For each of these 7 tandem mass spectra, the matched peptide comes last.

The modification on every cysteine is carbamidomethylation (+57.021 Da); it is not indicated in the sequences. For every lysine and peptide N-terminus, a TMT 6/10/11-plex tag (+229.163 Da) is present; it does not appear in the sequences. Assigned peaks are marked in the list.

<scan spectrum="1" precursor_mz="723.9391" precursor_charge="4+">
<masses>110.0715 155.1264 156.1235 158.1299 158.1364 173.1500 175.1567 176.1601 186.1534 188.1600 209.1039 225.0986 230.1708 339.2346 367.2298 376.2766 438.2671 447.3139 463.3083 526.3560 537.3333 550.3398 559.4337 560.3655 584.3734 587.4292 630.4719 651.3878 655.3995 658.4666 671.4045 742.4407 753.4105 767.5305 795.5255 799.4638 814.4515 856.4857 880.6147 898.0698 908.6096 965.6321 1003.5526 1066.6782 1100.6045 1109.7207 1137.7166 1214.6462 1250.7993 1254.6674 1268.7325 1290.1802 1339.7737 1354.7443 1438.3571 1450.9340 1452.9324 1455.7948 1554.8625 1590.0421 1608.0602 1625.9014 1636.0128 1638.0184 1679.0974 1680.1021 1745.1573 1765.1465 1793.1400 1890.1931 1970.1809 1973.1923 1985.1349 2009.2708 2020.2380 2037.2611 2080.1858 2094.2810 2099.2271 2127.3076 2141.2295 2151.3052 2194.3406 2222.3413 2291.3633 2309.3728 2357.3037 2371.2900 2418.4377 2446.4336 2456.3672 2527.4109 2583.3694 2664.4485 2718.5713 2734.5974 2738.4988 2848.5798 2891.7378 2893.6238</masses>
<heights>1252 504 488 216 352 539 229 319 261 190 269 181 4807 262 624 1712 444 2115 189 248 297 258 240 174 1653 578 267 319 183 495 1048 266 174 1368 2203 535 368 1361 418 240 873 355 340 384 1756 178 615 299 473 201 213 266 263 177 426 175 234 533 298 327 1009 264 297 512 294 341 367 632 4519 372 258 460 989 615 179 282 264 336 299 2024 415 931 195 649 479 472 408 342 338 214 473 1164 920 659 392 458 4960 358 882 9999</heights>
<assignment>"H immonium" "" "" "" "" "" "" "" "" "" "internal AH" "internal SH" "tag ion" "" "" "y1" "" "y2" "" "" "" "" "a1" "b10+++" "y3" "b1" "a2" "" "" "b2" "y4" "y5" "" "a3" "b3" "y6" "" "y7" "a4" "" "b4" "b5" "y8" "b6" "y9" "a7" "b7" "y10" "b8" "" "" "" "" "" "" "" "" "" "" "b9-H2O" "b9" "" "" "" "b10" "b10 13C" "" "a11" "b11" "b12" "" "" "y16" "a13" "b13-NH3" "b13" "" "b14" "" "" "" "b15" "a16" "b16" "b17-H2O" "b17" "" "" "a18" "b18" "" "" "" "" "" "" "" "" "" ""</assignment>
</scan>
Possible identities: {"KAHLGTALKANPFGGASHAK": "very strong"}

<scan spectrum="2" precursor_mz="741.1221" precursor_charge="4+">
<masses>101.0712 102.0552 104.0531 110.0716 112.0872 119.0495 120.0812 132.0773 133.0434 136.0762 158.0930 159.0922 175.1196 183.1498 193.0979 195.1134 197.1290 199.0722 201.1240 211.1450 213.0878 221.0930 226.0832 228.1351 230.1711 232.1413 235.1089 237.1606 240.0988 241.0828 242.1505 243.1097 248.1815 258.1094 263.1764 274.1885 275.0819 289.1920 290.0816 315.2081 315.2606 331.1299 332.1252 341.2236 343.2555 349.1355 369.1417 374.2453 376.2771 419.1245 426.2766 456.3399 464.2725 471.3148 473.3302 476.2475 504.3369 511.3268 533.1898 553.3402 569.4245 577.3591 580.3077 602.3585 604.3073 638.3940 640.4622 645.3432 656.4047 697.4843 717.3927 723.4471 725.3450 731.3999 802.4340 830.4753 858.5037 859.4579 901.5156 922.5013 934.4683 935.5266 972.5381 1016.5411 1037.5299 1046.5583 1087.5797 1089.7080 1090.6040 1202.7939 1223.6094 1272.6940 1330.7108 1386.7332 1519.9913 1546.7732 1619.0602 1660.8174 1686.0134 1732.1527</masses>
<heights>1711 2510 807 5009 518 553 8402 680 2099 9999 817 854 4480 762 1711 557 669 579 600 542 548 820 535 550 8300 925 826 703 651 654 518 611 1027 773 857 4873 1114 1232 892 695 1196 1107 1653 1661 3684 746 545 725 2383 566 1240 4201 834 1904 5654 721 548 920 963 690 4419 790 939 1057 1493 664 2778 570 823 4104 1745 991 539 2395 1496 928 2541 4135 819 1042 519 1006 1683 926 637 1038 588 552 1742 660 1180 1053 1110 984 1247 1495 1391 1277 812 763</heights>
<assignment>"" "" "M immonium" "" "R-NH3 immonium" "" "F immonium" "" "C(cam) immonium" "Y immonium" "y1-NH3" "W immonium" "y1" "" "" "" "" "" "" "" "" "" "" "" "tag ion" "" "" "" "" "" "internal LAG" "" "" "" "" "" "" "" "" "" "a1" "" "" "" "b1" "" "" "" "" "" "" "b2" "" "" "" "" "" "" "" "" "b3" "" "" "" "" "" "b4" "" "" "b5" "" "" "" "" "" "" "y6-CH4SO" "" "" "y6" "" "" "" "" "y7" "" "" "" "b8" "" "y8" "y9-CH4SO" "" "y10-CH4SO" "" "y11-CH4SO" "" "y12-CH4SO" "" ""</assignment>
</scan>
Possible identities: {"LLLAGYDDFNCNIWDAM[+15.9949]KGDR": "very strong"}
Another precursor seems to contribute: LQMEAGLCEEQLNQADALLQSDVR (4+, m/z 740.87): y2 274.1885, b2 471.3148, y4 476.2475, b3 602.3585, y5 604.3073, y6 717.3927, b4 731.3999, b5 802.4340, y7 830.4753, b6 859.4579, y8 901.5156, b7 972.5381, y9 1016.5411, y10 1087.5797

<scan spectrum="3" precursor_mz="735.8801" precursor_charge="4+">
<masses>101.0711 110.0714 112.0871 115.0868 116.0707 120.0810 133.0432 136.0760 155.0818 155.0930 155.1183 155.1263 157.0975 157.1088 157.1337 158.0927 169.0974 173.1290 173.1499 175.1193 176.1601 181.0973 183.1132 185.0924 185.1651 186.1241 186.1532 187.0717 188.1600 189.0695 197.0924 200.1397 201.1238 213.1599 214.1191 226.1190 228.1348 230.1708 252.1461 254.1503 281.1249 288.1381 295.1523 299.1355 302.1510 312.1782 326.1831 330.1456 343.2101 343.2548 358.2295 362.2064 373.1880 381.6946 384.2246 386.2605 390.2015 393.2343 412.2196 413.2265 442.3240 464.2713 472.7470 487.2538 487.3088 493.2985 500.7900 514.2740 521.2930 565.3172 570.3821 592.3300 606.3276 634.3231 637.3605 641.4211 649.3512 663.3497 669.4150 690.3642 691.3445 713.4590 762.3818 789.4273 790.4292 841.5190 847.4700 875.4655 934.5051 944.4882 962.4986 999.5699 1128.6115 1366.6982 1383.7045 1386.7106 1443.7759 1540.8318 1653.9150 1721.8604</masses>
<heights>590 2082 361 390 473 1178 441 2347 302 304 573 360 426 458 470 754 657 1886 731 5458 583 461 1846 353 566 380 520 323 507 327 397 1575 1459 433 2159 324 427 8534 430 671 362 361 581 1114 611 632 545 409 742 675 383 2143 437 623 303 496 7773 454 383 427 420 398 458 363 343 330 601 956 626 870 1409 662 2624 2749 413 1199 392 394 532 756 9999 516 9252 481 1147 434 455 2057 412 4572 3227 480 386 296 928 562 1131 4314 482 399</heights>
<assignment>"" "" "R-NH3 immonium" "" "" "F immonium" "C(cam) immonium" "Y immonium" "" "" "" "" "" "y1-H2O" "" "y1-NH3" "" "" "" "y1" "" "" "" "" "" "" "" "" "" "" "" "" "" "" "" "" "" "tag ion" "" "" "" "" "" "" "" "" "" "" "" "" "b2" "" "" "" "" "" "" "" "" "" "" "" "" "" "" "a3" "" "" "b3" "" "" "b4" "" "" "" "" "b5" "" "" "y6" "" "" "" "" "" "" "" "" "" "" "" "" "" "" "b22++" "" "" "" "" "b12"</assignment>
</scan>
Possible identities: {"AGYAGEDCPKVDFPTAIGMVVER": "strong"}

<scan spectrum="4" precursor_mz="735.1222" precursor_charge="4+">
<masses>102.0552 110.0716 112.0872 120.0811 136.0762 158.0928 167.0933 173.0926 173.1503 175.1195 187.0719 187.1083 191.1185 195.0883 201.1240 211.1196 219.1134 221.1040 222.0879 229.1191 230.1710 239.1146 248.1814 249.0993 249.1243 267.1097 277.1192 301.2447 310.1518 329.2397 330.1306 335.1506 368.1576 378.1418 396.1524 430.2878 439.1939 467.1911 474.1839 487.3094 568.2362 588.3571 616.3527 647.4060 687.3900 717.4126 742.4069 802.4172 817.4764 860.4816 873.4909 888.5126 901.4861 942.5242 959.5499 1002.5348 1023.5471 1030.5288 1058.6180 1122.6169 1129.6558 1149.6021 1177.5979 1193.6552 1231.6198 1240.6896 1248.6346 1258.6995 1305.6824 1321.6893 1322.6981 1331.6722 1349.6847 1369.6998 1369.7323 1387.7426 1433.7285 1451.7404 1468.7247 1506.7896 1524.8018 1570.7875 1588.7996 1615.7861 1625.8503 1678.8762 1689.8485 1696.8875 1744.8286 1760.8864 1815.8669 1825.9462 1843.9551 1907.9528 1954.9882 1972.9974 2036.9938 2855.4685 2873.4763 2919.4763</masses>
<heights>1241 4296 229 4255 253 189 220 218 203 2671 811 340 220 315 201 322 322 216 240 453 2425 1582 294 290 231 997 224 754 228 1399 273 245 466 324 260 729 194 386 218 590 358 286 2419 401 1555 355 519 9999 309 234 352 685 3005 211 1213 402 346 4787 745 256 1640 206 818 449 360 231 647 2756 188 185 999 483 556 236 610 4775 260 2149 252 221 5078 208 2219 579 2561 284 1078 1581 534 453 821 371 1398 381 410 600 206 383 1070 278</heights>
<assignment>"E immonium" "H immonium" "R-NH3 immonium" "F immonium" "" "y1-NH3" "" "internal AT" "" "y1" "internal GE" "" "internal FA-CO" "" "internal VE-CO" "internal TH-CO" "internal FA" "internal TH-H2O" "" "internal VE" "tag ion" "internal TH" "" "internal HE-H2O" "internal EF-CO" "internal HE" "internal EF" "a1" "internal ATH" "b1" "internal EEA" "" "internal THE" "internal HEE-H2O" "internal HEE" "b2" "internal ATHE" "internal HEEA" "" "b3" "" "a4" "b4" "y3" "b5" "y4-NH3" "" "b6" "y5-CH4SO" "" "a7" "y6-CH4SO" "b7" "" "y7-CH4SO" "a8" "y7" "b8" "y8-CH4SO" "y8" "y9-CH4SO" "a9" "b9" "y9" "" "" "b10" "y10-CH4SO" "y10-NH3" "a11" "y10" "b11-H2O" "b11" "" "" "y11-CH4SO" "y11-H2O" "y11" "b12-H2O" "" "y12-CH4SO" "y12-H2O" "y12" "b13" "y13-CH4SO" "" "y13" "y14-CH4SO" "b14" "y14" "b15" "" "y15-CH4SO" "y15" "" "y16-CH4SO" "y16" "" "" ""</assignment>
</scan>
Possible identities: {"VTGEADVEFATHEEAVAAM[+15.9949]SKDR": "very strong"}

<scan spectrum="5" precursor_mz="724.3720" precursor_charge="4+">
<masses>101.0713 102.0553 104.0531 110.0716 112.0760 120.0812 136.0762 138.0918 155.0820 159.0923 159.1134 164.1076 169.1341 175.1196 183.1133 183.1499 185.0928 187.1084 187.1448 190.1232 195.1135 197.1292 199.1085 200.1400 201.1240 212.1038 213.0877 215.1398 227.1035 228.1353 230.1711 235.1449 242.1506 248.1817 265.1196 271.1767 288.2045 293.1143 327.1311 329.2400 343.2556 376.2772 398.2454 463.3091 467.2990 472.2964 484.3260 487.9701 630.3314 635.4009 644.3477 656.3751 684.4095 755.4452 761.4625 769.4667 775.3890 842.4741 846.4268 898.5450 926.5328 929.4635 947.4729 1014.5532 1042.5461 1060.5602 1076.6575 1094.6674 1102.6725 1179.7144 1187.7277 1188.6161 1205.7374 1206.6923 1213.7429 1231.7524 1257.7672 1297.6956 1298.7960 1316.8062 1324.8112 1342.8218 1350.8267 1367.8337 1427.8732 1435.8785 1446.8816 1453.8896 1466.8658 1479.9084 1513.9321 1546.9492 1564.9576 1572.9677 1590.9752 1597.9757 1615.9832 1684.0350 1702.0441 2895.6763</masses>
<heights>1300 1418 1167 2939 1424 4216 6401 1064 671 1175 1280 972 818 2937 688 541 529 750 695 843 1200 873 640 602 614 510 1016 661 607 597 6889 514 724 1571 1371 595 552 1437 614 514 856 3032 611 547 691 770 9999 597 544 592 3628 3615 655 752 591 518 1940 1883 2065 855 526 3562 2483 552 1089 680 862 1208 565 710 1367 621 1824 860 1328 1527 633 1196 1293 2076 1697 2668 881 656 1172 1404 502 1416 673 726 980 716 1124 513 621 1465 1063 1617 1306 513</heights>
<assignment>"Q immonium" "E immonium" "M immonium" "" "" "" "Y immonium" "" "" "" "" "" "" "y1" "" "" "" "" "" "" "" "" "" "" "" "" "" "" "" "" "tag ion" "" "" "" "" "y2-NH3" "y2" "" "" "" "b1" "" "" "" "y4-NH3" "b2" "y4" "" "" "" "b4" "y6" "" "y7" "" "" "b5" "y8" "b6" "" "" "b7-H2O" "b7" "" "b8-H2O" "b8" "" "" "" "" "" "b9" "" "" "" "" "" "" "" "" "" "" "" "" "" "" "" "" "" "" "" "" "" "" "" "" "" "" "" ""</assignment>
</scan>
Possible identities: {"LEGDMATIQVYEETSGVSVGDPVLR": "very strong"}

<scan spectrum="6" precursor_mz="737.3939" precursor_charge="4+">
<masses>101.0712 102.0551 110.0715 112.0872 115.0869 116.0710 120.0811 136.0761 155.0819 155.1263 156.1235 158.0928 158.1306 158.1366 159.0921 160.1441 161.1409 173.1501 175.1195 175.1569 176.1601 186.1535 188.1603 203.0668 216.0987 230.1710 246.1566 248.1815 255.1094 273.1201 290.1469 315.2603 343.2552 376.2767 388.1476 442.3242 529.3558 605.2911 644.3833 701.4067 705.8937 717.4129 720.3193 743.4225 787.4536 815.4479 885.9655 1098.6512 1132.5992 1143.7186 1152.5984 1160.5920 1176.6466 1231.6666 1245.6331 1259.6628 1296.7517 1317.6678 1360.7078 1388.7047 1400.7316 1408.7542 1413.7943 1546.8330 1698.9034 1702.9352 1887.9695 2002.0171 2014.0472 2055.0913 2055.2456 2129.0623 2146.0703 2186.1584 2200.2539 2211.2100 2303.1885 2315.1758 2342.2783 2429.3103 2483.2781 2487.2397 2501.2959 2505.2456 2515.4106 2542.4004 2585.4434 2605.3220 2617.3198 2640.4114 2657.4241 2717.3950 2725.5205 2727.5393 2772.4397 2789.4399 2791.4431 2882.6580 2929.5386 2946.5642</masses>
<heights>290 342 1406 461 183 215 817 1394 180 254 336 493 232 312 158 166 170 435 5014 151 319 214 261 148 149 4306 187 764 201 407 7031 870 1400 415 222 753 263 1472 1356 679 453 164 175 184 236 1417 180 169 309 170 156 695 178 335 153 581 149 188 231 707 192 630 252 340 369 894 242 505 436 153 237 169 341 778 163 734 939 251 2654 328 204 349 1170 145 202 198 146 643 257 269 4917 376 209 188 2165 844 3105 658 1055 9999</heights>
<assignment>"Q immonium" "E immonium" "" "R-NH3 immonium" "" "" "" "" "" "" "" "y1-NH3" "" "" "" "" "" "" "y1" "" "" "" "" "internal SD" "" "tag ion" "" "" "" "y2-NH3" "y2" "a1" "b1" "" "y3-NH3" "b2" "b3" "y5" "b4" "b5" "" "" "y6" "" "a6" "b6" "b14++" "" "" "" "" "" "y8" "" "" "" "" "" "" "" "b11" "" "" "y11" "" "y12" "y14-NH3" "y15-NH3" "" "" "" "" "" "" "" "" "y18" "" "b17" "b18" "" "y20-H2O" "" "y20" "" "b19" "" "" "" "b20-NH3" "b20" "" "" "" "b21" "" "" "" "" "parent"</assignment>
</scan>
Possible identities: {"LVSDGNINSDRIQEKVDSIDDR": "very strong"}

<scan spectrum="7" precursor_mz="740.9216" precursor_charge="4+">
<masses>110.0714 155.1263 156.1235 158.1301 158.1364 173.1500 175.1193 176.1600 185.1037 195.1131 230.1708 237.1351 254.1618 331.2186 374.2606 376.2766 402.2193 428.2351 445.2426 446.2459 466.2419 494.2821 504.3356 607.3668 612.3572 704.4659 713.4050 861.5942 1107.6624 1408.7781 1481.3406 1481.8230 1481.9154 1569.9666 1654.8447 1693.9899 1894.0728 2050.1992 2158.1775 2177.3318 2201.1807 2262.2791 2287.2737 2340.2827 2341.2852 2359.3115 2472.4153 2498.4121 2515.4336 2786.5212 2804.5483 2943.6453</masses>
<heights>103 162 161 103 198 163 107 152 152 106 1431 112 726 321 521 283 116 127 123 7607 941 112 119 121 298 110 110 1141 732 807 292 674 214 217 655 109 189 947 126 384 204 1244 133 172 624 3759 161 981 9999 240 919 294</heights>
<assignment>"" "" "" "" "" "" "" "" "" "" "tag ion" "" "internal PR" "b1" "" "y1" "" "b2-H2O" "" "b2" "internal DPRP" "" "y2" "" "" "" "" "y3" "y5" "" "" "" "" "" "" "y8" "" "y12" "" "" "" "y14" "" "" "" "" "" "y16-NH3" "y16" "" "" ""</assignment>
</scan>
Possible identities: {"TDPRPDAATIKNDMDKQK": "very strong"}

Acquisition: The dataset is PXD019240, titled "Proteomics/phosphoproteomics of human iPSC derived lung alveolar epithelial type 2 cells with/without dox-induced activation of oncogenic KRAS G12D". Taxon: Homo sapiens. The protease here was trypsin. The instrument was Q Exactive HF-X. The software merged each recognised isotope cluster into one peak at charge 1.